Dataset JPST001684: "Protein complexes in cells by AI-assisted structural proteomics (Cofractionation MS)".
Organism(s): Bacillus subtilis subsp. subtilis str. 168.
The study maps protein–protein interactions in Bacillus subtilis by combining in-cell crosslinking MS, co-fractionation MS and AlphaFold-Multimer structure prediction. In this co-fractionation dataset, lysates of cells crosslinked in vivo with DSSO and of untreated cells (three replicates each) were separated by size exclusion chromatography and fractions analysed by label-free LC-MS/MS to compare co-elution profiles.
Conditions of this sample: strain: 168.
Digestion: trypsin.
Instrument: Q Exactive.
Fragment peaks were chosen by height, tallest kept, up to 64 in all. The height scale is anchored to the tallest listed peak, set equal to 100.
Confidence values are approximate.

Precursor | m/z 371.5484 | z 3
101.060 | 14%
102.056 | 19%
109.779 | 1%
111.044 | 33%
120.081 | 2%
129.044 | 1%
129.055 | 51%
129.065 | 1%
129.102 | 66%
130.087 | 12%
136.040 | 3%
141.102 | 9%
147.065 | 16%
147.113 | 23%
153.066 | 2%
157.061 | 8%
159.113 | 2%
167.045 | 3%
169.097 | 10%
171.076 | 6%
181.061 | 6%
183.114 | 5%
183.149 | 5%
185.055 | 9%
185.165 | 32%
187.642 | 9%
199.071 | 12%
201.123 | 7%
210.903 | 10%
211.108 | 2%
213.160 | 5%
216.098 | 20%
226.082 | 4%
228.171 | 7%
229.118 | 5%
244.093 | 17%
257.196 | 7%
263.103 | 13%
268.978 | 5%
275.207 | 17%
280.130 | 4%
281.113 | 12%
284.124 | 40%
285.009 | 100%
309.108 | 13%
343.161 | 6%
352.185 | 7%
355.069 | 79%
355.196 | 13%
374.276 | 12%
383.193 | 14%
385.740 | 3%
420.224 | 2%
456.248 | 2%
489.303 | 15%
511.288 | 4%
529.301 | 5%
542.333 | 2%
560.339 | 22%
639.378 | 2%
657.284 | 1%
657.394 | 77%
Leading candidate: NEVLPADVKK
Certainty: confident, 99%
PTMs: none
Molecular formula: C49H85N13O16
Calculated mass: 1111.6237 Da
Precursor mass error: -0.3 ppm
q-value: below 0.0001
Protein: Transketolase (tkt, P45694)
Protein positions: 600-609
Protein's organism: Bacillus subtilis
Neutral mass: 1111.623 Da
Assignments:
- y1, 147.113
- y2, 275.207
- y3, 374.276
- y3++, 187.642
- y4, 489.303
- y5, 560.339
- y6, 657.394
- y7++, 385.740
- b2, 244.093
- b3, 343.161
- b4, 456.248
- y1-H2O, 129.102
- y1-NH3, 130.087
- y2-H2O, 257.196
- y5-H2O, 542.333
- y6-H2O, 639.378
- b2-H2O, 226.082
- a2, 216.098
- int(PAD), 284.124
- int(PADV), 383.193
- int(PADVK), 511.288
- E immonium, 102.056